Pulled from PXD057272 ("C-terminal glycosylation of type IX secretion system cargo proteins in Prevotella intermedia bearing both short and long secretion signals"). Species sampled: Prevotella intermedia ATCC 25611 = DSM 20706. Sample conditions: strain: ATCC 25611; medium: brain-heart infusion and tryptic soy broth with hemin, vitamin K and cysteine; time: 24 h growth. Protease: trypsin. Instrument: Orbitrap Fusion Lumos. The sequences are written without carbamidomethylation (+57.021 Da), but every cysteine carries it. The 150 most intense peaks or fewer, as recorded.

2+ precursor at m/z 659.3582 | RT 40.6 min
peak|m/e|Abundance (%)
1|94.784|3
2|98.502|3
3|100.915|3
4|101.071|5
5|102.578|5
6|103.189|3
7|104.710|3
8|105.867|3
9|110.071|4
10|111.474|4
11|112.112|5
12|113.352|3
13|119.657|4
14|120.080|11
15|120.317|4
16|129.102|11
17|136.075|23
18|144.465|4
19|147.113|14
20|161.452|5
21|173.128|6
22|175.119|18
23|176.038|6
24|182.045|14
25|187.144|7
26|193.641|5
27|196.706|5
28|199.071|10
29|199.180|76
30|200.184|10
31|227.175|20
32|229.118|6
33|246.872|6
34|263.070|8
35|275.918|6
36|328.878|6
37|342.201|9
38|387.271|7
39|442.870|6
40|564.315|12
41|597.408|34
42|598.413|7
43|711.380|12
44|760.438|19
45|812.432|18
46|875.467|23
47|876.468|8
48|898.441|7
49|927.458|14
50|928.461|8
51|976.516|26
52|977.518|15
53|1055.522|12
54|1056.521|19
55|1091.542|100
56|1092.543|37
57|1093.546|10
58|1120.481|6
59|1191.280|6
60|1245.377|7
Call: LIDTDM[+31.9898]PIVIR
ID confidence: very likely
Alternatives: none
Mods: dioxidation on M6
Error: +0.7 ppm
Share of listed intensity explained: 57%
Cleavages seen: 7 of 10
Taxon: Prevotella intermedia
Measured neutral mass: 1316.702 Da
Residues whose order the peaks leave open: P7-I8, V9-I10
Ions assigned:
m/z 175.12: y1
m/z 199.18: a2
m/z 200.18: a2 M+1
m/z 227.18: b2
m/z 229.12: ID internal
m/z 342.20: b3
m/z 387.27: y3
m/z 597.41: y5
m/z 598.41: y5 M+1
m/z 760.44: y6
m/z 875.47: y7
m/z 876.47: y7 M+1
m/z 976.52: y8
m/z 977.52: y8 M+1
m/z 1091.54: y9
m/z 1092.54: y9 M+1
m/z 1093.55: y9 M+2